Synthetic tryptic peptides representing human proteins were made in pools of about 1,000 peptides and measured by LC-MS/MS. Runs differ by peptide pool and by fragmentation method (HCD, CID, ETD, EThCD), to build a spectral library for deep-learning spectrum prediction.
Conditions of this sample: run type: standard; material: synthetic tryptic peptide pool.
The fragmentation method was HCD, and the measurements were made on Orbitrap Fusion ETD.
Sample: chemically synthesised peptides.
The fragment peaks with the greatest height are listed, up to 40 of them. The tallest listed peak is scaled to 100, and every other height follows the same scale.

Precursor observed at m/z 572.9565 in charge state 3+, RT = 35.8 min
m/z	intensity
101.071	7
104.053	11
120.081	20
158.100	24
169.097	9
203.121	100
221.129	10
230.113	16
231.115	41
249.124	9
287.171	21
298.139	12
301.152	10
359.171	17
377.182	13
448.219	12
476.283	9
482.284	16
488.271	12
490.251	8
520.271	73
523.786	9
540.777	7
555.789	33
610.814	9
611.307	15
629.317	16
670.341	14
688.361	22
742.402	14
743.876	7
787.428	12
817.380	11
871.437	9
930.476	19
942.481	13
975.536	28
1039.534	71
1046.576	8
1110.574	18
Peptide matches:
* MVFTQAPAEIM(+15.99)GHLR (prob. 0.99)
Modified residues: oxidation on M11 | Chemical formula: C75H121N21O21S2 | Theoretical neutral mass: 1715.8487 Da | Precursor mass error: -0.6 ppm | Backbone bonds with an ion: 9 of 14 | Neutral mass: 1715.848 Da | Order taken from the database: M1-V2, T4-Q5, G12-R15
Explained peaks: [(482.284, "y4"), (629.317, "y5"), (742.402, "y6"), (871.437, "y7"), (942.481, "y8"), (1039.534, "y9"), (520.271, "y9++"), (1110.574, "y10"), (555.789, "y10++"), (670.341, "y12++"), (743.876, "y13++"), (231.115, "b2"), (975.536, "y9-CH4SO"), (488.271, "y9-CH4SO++"), (1046.576, "y10-CH4SO"), (523.786, "y10-CH4SO++"), (610.814, "y11-H2O++"), (611.307, "y11-NH3++"), (203.121, "a2"), (169.097, "int. AP"), (221.129, "int. FT-CO"), (230.113, "int. TQ"), (249.124, "int. FT"), (298.139, "int. PAE"), (301.152, "int. TQA"), (359.171, "int. FTQ-H2O"), (377.182, "int. FTQ"), (448.219, "int. FTQA"), (101.071, "immonium Q"), (104.053, "immonium M"), (120.081, "immonium F")]